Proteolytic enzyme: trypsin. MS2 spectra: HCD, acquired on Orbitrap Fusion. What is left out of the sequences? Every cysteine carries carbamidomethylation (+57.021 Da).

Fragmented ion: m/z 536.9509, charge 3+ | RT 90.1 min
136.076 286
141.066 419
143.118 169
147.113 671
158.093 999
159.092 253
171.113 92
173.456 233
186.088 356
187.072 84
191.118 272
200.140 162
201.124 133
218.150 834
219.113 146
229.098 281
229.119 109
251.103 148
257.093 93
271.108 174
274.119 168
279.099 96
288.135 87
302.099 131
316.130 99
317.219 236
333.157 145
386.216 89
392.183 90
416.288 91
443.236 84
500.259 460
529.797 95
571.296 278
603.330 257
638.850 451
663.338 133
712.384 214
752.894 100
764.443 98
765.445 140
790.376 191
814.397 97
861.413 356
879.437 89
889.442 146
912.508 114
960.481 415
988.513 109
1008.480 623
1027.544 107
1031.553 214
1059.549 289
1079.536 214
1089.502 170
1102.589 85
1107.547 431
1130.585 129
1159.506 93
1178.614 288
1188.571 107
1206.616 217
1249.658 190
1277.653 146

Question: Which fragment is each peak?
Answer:
y1: 147.11
a2: 158.09
b2: 186.09
y2-H2O: 200.14
y2-NH3: 201.12
y2: 218.15
b3-NH3: 316.13
y3: 317.22
b3: 333.16
y4: 416.29
y9^2: 529.80
y10^2: 603.33
y11^2: 638.85
y12^2: 712.38

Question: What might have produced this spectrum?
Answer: NAFAFLRDEEVVAK
Confidence: 99%
Also possible: n/a

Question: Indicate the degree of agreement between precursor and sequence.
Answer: Against the calculated m/z of 536.9509, the error is +0.1 ppm.

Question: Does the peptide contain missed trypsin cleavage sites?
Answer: 1 missed, following R7.

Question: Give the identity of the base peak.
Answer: The peak at m/z 158.093 comes from a2, that is, the first 2 residues (NA), charge 1+, minus CO.

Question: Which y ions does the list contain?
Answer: y1, y2, y3, y4, y9, y10, y11 and y12.